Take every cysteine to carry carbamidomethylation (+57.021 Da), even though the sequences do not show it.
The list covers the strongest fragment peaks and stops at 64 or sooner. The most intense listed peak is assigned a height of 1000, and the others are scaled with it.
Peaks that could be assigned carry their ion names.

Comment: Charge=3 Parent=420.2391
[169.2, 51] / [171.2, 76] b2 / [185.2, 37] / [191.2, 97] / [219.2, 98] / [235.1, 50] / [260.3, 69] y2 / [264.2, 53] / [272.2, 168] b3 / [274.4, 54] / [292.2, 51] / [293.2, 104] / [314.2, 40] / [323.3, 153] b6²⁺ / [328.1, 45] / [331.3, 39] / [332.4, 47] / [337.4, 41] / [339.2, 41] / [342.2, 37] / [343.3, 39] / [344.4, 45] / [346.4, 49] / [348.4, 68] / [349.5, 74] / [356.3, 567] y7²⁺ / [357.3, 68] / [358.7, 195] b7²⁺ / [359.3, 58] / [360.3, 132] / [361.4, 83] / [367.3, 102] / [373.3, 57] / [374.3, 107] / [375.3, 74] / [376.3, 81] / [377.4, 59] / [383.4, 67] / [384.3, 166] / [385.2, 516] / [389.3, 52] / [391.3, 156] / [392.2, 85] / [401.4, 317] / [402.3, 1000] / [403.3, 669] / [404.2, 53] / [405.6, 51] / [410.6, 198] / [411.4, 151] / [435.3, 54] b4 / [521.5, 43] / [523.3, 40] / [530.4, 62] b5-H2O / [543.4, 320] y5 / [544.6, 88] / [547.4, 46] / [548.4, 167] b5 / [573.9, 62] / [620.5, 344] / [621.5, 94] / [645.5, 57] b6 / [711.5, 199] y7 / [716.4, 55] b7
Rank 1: VATYLPAPEGLK
P(correct): 99%
Alternatives: none
Modifications: none
Formula: C59H95N13O17
Mass error: -1.1 ppm
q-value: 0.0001
Protein: Tenascin (TNC, P24821)
Protein's organism: Homo sapiens
Neutral mass: 1257.695 Da

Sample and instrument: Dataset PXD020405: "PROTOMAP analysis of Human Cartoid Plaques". organism=Homo sapiens. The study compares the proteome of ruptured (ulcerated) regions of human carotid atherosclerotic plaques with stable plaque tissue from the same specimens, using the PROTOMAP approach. Digested with trypsin. Fragmentation: CID. Fragment masses are of low resolution, good to about 0.5 m/z.